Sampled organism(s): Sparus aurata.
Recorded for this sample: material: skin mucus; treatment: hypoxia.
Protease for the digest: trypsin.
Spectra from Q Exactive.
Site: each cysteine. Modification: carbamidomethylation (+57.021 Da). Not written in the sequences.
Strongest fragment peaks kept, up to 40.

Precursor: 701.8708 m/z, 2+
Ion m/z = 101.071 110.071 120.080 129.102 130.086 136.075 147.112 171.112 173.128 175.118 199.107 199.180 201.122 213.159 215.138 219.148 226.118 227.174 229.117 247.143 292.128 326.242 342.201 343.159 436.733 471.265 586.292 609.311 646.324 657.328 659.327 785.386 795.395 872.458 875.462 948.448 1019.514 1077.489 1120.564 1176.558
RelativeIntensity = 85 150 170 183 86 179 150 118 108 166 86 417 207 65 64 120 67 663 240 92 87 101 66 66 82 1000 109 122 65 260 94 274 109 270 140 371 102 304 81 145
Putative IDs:
1) LLVEYQADPQAR: near certain, 99%
PTMs: none; Elemental formula: C62H99N17O20; Calculated mass: 1401.7252 Da; Error: +1.3 ppm; Matched intensity: 66%; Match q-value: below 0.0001; From protein: Cyclin-dependent kinase inhibitor 2A/B (p15, inhibits CDK4) (cdkn2a/b, A0A671X0X5); Location: 87-98; Taxon: Sparus aurata; Neutral mass: 1401.727 Da; Order not fixed by the main ion series: P9-A11
Labelled peaks: 471.265 [y4+]; 227.174 [b2+]; 199.180 [a2+]; 948.448 [y8+]; 1077.489 [y9+]; 785.386 [y7+]; 657.328 [y6+]; 229.117 [VE internal]; 201.122 [VE-CO internal]; 136.075 [imm. Y]; 175.118 [y1+]; 1176.558 [y10+]; 586.292 [y5+]; 326.242 [b3+]; 292.128 [YQ internal]; 101.071 [imm. Q]; 226.118 [PQ internal]; 342.201 [LVE internal]; 213.159 [LV internal]